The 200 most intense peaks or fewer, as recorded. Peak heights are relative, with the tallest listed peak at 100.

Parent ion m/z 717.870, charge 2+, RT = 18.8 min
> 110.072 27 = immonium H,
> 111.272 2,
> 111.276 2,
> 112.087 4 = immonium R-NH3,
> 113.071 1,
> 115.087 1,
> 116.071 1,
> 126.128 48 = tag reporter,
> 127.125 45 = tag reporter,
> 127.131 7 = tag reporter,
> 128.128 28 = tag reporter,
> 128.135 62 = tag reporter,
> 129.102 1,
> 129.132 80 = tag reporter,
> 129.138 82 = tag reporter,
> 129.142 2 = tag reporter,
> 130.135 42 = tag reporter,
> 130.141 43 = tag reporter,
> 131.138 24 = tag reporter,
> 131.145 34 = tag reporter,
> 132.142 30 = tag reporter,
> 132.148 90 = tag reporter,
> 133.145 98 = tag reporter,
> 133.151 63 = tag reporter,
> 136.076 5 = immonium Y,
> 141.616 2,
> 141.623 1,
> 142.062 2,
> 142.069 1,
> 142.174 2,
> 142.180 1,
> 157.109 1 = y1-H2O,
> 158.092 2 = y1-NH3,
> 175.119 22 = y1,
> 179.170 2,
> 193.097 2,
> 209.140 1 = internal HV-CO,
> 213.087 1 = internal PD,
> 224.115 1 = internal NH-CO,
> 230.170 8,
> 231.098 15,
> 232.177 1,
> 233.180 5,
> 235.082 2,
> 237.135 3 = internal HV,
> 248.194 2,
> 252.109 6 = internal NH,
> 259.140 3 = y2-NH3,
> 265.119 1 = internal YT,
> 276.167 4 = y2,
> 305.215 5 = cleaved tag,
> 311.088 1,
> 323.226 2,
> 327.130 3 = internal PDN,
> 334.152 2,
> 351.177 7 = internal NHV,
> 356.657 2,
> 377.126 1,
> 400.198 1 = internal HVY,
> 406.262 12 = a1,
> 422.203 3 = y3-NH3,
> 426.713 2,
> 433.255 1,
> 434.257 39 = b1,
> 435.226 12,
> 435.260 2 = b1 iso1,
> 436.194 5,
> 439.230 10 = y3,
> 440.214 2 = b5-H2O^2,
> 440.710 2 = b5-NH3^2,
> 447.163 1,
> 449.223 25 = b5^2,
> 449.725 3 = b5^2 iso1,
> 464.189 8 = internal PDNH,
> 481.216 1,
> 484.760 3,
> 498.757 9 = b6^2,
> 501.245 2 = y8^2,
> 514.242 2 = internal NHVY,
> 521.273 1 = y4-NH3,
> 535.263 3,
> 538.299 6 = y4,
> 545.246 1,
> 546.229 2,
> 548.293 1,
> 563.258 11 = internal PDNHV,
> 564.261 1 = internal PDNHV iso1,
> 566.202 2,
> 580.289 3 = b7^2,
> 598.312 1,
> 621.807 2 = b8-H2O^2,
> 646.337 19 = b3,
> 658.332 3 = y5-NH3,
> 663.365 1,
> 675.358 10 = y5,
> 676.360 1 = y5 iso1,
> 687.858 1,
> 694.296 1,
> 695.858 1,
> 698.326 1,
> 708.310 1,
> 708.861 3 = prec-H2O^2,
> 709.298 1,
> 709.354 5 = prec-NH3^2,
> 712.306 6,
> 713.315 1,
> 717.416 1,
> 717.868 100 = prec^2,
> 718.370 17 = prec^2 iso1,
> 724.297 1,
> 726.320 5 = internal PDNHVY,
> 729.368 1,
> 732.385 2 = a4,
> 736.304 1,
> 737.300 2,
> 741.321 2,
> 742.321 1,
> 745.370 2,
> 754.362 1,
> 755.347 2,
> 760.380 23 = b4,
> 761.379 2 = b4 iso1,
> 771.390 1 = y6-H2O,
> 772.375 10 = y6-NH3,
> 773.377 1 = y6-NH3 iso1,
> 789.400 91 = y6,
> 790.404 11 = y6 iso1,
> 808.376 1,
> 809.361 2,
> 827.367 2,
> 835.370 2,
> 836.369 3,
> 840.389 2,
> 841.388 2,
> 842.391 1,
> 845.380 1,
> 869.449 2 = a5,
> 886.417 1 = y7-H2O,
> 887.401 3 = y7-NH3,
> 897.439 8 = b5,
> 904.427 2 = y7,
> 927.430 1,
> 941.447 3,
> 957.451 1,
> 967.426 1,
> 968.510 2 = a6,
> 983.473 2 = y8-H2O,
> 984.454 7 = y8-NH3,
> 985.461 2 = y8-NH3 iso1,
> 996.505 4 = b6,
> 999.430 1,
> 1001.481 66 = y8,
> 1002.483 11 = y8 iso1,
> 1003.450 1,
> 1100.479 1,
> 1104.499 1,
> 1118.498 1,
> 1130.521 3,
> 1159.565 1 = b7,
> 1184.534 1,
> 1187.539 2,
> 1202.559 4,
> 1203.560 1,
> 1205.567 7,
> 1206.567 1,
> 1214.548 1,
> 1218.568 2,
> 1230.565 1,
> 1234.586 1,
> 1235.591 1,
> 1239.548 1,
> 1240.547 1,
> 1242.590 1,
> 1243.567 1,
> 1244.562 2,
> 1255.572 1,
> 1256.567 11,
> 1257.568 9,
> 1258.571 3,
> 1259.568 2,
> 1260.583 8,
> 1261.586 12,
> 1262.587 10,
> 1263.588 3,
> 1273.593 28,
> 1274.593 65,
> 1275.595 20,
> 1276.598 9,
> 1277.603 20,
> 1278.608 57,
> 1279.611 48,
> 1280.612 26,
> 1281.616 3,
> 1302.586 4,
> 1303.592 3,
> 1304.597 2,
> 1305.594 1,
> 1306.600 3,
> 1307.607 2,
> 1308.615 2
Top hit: [TMTpro]-EPDNHVYTR, very high, 99%
Mods: a TMTpro tag on the N-terminus; Backbone bonds with an ion: 8 of 8; Observed mass: 1433.725 Da; Residues whose order the peaks leave open: none

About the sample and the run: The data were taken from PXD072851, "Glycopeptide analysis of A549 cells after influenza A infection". Host proteins cross-linked to influenza A haemagglutinin were knocked down by siRNA in A549 cells, and the effect on the host proteome and on haemagglutinin glycosylation after infection was measured. Full proteome and glycopeptide-enriched samples were TMT-labelled, pooled and pre-fractionated before LC-MS/MS; these runs are full-proteome fractions of one TMT set. The digest was prepared with trypsin. Precursors were fragmented using HCD.